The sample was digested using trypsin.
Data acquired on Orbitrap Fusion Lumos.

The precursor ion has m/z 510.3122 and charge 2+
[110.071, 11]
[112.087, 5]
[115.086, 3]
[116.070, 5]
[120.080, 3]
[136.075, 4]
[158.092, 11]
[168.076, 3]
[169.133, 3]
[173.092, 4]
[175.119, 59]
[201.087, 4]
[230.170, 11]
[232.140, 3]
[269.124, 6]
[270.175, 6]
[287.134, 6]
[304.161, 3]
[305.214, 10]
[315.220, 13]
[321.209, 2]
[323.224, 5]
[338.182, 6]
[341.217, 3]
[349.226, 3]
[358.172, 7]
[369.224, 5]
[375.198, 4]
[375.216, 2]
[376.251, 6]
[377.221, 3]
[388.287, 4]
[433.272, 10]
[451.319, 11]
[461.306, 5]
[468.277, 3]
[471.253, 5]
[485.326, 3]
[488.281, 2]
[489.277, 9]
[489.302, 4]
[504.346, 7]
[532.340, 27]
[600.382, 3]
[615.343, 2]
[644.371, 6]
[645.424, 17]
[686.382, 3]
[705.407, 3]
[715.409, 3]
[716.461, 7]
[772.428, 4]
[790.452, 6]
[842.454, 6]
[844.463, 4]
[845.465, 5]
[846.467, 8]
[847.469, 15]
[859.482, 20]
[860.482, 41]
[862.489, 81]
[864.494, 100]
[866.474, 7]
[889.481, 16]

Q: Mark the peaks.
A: imm R-NH3 at 112.087, y1-NH3 at 158.092, y1 at 175.119, y2-NH3 at 287.134, y2 at 304.161, intact tag at 305.214, int GVLA at 341.217, y3-NH3 at 358.172, y3 at 375.198, b1 at 376.251, b2 at 433.272, y4-NH3 at 471.253, y4 at 488.281, a3 at 504.346, b3 at 532.340, y6 at 644.371, b4 at 645.424, b5 at 716.461

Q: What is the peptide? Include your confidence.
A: [TMTpro]-AGVLAER (prob. 99%)